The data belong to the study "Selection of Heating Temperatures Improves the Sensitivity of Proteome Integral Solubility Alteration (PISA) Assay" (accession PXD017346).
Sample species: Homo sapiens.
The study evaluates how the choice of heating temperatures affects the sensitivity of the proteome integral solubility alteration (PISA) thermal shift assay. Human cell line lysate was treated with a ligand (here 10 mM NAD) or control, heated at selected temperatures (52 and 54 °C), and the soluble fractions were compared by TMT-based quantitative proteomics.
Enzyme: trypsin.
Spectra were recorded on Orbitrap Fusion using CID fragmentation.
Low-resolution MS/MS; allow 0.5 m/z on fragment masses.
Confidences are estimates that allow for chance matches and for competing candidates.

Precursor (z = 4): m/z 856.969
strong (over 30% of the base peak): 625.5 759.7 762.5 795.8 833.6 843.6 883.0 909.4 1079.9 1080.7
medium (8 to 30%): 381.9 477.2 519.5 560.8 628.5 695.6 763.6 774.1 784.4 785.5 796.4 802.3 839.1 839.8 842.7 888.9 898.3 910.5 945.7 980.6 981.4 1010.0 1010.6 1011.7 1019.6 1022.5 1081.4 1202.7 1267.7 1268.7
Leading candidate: (tmt)-EPEAAGPVGTEPTVETLEPLGVLFPSTTK(tmt), probability 90%
Molecular formula: C149[13C]8H252N32[15N]2O50; Share of listed intensity explained: 46%; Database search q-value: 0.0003; Precursor neutral mass: 3423.847 Da; Stretches of unproven order: E1-G6, P7-G9, T10-E11, P12-T16, E18-L23, P25-K29
Explained peaks: 762.5 (y5) | 381.9 (y5²⁺) | 909.4 (y6) | 759.7 (y12²⁺) | 1079.9 (y18²⁺) | 784.4 (b6) | 519.5 (b9²⁺) | 1267.7 (b11) | 898.3 (b16²⁺) | 774.1 (b14-H2O²⁺) | 945.7 (b17-H2O²⁺) | 980.6 (b8 or y16²⁺) | 763.6 (y5 13C) | 910.5 (y6 13C) | 1268.7 (b11 13C)